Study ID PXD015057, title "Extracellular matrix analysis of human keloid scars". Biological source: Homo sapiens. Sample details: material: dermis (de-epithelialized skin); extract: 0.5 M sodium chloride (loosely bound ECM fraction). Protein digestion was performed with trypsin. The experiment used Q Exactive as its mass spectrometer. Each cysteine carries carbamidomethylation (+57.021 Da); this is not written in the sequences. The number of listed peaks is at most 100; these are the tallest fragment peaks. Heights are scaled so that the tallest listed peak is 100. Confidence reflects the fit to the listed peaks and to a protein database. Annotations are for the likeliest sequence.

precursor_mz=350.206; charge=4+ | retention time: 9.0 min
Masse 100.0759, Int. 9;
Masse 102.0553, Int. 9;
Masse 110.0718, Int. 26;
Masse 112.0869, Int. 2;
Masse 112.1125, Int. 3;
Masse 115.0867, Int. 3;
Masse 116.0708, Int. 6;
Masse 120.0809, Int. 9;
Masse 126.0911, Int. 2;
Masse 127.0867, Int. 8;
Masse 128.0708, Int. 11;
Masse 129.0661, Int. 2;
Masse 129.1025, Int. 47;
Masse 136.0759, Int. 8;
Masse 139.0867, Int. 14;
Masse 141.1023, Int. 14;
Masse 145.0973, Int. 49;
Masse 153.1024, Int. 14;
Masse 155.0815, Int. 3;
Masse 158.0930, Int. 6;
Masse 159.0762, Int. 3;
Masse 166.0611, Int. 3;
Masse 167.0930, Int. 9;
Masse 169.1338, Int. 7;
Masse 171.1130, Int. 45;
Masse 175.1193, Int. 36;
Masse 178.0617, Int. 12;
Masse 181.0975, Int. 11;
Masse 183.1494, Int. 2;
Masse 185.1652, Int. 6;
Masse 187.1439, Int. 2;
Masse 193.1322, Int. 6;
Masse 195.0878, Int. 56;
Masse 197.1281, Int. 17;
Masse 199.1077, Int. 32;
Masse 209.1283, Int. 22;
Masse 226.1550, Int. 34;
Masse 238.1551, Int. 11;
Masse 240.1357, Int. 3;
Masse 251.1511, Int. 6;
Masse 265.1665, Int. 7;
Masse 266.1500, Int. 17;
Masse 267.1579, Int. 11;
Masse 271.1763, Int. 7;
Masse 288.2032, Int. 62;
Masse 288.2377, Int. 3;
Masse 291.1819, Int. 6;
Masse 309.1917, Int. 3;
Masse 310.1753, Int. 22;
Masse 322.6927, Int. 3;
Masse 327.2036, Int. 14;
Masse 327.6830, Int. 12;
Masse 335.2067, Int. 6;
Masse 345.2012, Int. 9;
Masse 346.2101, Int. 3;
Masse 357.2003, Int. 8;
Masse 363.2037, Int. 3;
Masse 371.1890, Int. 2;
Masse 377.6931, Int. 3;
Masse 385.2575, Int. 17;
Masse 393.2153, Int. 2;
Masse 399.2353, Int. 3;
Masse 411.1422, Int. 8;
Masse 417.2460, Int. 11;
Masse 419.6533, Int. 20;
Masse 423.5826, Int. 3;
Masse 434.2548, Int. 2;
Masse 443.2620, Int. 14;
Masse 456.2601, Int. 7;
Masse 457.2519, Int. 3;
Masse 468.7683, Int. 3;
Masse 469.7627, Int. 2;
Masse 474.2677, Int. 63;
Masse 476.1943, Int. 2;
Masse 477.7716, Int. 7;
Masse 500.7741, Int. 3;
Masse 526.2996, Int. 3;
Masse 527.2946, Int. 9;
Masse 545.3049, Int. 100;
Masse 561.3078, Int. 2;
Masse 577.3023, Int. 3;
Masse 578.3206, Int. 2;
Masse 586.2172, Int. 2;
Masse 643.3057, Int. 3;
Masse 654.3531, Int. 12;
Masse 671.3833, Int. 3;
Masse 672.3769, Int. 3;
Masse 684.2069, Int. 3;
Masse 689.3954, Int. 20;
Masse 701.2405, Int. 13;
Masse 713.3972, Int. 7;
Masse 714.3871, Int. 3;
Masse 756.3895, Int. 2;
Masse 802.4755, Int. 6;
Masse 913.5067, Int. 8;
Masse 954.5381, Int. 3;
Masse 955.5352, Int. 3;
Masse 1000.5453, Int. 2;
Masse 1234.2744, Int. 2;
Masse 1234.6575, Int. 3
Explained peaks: 175.1193 is y1 | 288.2032 is y2 | 417.2460 is y3 | 209.1283 is y3++ | 474.2677 is y4 | 545.3049 is y5 | 226.1550 is b2 | 327.2036 is b3 | 158.0930 is y1-NH3 | 271.1763 is y2-NH3 | 399.2353 is y3-H2O | 456.2601 is y4-H2O | 527.2946 is y5-H2O | 578.3206 is y11-NH3++ | 309.1917 is b3-H2O | 310.1753 is b3-NH3 | 102.0553 is immonium E | 112.0869 is immonium R-NH3
Leading candidate: KPTPSTLKAGELR (probable)
Mods: none
Explained intensity: 35%
Taxon: Homo sapiens
Order not shown by the fragments: K1-P2, P4-K8